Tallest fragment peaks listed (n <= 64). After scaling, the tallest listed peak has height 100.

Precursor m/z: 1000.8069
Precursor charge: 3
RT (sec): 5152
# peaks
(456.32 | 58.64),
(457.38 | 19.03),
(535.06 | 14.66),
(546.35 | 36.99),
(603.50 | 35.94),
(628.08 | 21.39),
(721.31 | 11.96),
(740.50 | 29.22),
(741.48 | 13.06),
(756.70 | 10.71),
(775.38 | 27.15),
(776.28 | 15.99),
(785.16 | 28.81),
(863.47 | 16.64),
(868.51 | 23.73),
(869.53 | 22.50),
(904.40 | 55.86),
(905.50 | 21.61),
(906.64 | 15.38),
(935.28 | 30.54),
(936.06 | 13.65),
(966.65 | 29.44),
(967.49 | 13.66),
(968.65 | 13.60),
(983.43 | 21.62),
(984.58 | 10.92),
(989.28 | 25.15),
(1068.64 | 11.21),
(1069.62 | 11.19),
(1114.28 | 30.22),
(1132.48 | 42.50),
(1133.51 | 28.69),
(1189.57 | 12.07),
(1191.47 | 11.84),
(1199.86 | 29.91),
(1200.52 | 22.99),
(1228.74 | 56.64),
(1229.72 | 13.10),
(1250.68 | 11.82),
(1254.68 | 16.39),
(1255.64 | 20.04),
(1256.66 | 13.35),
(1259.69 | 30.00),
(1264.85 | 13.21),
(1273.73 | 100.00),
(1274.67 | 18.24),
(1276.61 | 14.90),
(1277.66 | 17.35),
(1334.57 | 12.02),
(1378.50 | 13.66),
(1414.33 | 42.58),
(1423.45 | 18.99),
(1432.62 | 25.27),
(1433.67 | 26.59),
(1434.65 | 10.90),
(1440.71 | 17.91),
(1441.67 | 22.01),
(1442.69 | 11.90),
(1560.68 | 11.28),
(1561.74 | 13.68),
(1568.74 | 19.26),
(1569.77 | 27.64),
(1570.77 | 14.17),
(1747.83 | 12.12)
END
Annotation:
456.32: y4
603.50: y5 +F
740.50: y6 +H
868.51: y7 +Q
1068.64: y9 +TV
535.06: y9²⁺
1254.68: y11 +GE
628.08: y11²⁺
1440.71: y13 +GE
756.70: y14²⁺ +A
1568.74: y15 +G
785.16: y15²⁺
935.28: y19²⁺
546.35: b4
775.38: b7 +GGD
904.40: b8 +E
1132.48: b10 +VE
1189.57: b11 +G
1276.61: b12 +S
1432.62: b14 +GV
1560.68: b16 +GA
1378.50: b27²⁺
1199.86: y24²⁺ or b24²⁺
457.38: y4 iso1
741.48: y6 iso1
776.28: b7 iso1
905.50: b8 iso1
1133.51: b10 iso1
1433.67: b14 iso1
1561.74: b16 iso1
Suggested sequence: [+229.1629]-SGGDGGDEVEGSGVGAGEGETVQHFPLAR [near certain, 99%]
PTMs: a TMT 6/10/11-plex tag on the N-terminus
Formula: C122[13C]4H195N36[15N]O48
Calculated monoisotopic mass: 2999.4060 Da
Matched intensity: 50%
Protein: Zinc finger and BTB domain-containing protein 10 (ZBTB10, Q96DT7)
Organism: Homo sapiens
Observed mass: 2999.399 Da
Order not fixed by the main ion series: S1-D4, G5-D7, V9-E10, G13-V14, G17-E18, G19-E20, T21-V22, P26-L27, A28-R29

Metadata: Sample: Homo sapiens. The peptides come from proteins digested with trypsin. Which instrument and fragmentation? Orbitrap Fusion Lumos and CID. Fragment tolerance: 0.5 m/z.